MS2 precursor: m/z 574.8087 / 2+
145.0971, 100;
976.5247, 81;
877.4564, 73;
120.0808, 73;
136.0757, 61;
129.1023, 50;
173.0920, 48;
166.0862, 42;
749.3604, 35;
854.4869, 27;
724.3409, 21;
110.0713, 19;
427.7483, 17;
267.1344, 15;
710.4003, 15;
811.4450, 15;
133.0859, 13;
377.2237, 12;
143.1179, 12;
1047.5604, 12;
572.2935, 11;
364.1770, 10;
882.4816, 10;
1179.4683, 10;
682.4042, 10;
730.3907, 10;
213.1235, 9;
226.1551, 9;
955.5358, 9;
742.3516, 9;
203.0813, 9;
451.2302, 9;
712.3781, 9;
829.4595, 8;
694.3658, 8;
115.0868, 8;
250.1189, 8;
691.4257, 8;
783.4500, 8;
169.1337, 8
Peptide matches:
1. TAVKRYYTF, very high
Modifications: none; Precursor mass error: +0.2 ppm; Share of listed intensity explained: 63%; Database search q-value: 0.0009; Protein match: Macrophage-expressed gene 1 protein (MPEG1, Q2M385); Measured neutral mass: 1147.603 Da; Order taken from the database: R5-Y7
Fragment annotation:
120.0808	immonium F
136.0757	immonium Y
145.0971	a2+
166.0862	y1+
173.0920	b2+
267.1344	y2+
749.3604	y5+
854.4869	a7+
877.4564	y6+
882.4816	b7+
976.5247	y7+
1047.5604	y8+

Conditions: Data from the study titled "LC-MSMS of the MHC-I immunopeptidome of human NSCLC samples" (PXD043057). Species sampled: Homo sapiens. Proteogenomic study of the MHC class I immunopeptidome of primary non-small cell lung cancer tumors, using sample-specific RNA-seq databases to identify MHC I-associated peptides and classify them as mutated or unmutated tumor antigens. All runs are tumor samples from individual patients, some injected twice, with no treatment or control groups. Experimental condition: material: lung tumor tissue; clinical group: non-small cell lung carcinoma; extract: MHC class I immunoprecipitation (W6/32), eluted peptides. Digestion enzyme: none used. Analysis was carried out on orbitrap.